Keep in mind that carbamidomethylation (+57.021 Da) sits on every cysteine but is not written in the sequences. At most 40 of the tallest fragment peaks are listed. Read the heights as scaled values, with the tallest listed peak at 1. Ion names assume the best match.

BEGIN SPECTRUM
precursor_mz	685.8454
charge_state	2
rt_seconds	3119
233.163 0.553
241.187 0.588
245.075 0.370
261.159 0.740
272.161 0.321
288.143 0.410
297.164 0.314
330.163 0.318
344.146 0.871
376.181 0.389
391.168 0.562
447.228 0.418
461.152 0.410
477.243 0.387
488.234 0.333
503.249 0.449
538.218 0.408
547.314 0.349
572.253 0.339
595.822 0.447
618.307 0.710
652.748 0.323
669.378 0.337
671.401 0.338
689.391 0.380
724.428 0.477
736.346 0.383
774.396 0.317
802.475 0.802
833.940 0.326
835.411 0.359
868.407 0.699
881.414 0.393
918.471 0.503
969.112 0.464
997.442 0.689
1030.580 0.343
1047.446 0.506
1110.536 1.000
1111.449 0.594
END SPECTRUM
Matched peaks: 233.163 is a2, 261.159 is b2, 330.163 is int LES, 376.181 is y3, 618.307 is y5, 868.407 is y7, 997.442 is y8, 1110.536 is b9
Leading candidate: FLLESYIEDNK
Estimated confidence: 0.99
Other possibilities: none found
Modifications: none
Elemental formula: C63H95N13O21
Calculated monoisotopic mass: 1369.6765 Da
Precursor mass error: -0.2 ppm
Intensity explained: 27%
Bond coverage: 6 of 10
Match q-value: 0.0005
Observed mass: 1369.676 Da

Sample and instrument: Sample source (organism): Arabidopsis thaliana. Sample details: extract: IgG bead affinity purification, in-gel tryptic digest. For digestion, trypsin was used. The instrument was maXis.